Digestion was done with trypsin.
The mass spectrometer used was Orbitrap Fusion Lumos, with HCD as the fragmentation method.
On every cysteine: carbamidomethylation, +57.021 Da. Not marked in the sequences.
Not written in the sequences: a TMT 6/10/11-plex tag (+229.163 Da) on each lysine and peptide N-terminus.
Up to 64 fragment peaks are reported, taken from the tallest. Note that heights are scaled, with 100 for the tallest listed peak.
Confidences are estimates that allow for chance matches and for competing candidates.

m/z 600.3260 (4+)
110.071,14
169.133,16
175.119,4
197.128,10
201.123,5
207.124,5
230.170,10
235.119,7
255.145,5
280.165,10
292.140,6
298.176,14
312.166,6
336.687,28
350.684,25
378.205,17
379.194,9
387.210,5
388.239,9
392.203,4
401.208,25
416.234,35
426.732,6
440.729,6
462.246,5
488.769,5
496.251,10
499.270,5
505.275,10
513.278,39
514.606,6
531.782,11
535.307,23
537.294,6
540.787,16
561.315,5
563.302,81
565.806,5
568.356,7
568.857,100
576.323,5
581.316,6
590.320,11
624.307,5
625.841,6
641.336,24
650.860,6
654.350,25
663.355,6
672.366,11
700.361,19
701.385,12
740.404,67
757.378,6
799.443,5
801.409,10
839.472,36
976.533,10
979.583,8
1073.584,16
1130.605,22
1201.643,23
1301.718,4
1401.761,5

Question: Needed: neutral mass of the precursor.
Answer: 2397.275 Da, obtained as 4 × (m/z − 1.00728).

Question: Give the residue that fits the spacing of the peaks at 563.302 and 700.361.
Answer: The gap amounts to 137.059; the matching residue is histidine (H) at residue mass 137.059.

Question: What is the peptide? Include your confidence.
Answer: GEFHTPVTVAGPHVVQPSGPR (very strong)

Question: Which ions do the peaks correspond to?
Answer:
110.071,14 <Imm-H>
169.133,16 <internal PV-CO>
175.119,4 <y1>
197.128,10 <internal PV>
201.123,5 <internal VT>
207.124,5 <internal PH-CO>
230.170,10 <tag ion>
235.119,7 <internal PH>
255.145,5 <y2-NH3>
280.165,10 <internal TPV-H2O>
292.140,6 <internal GPH>
298.176,14 <internal TPV>
312.166,6 <y3-NH3>
336.687,28 <unassigned>
350.684,25 <b4++>
378.205,17 <unassigned>
379.194,9 <unassigned>
387.210,5 <unassigned>
388.239,9 <a2>
392.203,4 <b5-H2O++>
401.208,25 <b5++>
416.234,35 <b2>
426.732,6 <unassigned>
440.729,6 <b6-H2O++>
462.246,5 <unassigned>
488.769,5 <y9++>
496.251,10 <y5-NH3>
499.270,5 <b7++>
505.275,10 <unassigned>
513.278,39 <y5>
514.606,6 <unassigned>
531.782,11 <unassigned>
535.307,23 <a3>
537.294,6 <y10++>
540.787,16 <b8-H2O++>
561.315,5 <internal PHVVQ>
563.302,81 <b3>
565.806,5 <y11++>
568.356,7 <unassigned>
568.857,100 <unassigned>
576.323,5 <unassigned>
581.316,6 <unassigned>
590.320,11 <b9-H2O++>
624.307,5 <y6-NH3>
625.841,6 <b10-H2O++>
641.336,24 <y6>
650.860,6 <y13++>
654.350,25 <b11-H2O++>
663.355,6 <b11++>
672.366,11 <a4>
700.361,19 <b4>
701.385,12 <y14++>
740.404,67 <y7>
757.378,6 <unassigned>
799.443,5 <y16++>
801.409,10 <b5>
839.472,36 <y8>
976.533,10 <y9>
979.583,8 <unassigned>
1073.584,16 <y10>
1130.605,22 <y11>
1201.643,23 <y12>
1301.718,4 <unassigned>
1401.761,5 <y14>

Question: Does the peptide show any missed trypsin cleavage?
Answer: None present.

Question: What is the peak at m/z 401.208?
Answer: The signal at m/z 401.208 corresponds to b5++, namely the first 5 residues (GEFHT), charge 2+.

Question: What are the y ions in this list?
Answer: y1, y5, y6, y7, y8, y9, y10, y11, y12, y13, y14 and y16.